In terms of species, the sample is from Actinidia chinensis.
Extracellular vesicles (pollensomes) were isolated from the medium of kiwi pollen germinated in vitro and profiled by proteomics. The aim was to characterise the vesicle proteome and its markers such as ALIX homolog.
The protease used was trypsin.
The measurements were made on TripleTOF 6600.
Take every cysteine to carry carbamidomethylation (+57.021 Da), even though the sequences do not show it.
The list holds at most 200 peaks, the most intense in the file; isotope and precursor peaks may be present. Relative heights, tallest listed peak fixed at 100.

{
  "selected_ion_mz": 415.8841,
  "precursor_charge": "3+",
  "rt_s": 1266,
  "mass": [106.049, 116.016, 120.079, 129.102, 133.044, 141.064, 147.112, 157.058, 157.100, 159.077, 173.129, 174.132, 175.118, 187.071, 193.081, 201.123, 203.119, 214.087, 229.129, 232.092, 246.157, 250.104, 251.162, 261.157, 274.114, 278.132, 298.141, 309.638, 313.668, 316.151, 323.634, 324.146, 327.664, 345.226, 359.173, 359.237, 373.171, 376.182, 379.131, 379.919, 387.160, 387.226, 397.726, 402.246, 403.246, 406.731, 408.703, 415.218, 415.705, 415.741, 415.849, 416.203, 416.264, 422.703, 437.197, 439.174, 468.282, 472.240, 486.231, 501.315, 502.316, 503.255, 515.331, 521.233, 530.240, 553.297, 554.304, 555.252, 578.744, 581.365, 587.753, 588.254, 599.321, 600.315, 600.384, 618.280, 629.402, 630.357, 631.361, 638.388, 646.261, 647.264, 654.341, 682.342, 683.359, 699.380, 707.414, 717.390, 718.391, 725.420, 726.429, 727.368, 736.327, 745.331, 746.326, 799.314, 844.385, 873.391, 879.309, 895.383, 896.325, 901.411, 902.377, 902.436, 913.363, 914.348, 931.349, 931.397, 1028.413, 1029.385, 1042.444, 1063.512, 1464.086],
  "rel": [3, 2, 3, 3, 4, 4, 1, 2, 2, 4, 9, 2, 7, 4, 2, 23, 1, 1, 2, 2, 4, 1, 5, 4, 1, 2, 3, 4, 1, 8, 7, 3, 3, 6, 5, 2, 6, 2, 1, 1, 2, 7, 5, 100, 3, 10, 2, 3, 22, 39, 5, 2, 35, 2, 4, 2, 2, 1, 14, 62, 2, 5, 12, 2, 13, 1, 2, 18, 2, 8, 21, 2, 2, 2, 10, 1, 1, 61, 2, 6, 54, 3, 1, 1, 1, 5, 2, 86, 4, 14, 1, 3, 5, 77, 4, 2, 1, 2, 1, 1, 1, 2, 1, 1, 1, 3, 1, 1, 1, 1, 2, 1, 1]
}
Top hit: DRDVCVVGVAR [confident, 99%]
Modifications: only the fixed ones | Elemental formula: C50H88N18O17S | Calculated mass: 1244.6296 Da | Error: +0.7 ppm | Explained intensity: 41% | Bonds covered: 8 of 10 | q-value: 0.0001 | Observed mass: 1244.630 Da | Residues whose order the peaks leave open: D1-D3
Fragment assignments: 175.118 -> y1 | 246.157 -> y2 | 345.226 -> y3 | 402.246 -> y4 | 501.315 -> y5 | 251.162 -> y5 2+ | 600.384 -> y6 | 387.160 -> b3 | 486.231 -> b4 | 646.261 -> b5 | 323.634 -> b5 2+ | 745.331 -> b6 | 373.171 -> b6 2+ | 422.703 -> b7 2+ | 901.411 -> b8 | 229.129 -> y2-NH3 | 359.173 -> int VCV | 133.044 -> immonium C(cam) | 403.246 -> y4 iso1 | 502.316 -> y5 iso1 | 647.264 -> b5 iso1
Probably mixed in: ISDVGLAR (2+, m/z 415.74): 201.123 -> b2 | 316.151 -> b3 | 359.237 -> y3 | 415.218 -> b4 | 416.264 -> y4 | 472.240 -> b5 | 515.331 -> y5 | 630.357 -> y6 | 717.390 -> y7